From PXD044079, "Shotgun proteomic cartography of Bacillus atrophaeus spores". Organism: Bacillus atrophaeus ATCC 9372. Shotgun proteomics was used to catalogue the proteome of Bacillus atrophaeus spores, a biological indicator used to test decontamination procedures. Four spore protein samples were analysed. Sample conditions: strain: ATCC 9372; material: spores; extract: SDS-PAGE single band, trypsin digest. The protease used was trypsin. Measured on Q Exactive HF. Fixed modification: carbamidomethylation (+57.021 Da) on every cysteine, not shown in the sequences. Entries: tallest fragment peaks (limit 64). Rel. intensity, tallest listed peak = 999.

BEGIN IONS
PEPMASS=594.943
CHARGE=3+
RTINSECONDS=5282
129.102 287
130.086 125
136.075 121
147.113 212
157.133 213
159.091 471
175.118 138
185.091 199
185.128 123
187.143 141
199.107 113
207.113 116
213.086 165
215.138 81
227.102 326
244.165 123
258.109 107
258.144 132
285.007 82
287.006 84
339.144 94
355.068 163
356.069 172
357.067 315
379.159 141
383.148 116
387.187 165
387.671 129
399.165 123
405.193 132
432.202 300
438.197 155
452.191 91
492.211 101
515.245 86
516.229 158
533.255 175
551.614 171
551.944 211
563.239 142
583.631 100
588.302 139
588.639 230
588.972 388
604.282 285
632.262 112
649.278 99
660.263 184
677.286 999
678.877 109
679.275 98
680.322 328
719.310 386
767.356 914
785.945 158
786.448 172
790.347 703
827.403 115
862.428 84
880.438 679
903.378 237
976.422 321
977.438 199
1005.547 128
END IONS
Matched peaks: 129.102 y1-H2O; 130.086 y1-NH3; 147.113 y1; 199.107 internal-PE-CO; 227.102 internal-PE; 258.109 internal-QE; 258.144 y2-H2O; 339.144 b5^2+; 379.159 b6-NH3^2+; 383.148 internal-HMN; 387.187 y3-H2O; 387.671 b6^2+; 405.193 y3; 432.202 b3; 452.191 b7^2+; 492.211 internal-SFQE; 515.245 y4-H2O; 516.229 y4-NH3; 533.255 y4; 563.239 b4; 660.263 b5-NH3; 677.286 b5; 680.322 y5; 767.356 y6; 862.428 y7-H2O; 880.438 y7; 903.378 b7
Putative peptide: FFHMNPELSFQEEK [high]
Elemental formula: C82H115N19O24S
Backbone bonds with an ion: 10 of 13
Protein: Amidohydrolase (BATR1942_02665, A0ABN3Z694)
Species: Bacillus atrophaeus
Observed mass: 1781.807 Da
Order not shown by the fragments: F1-H3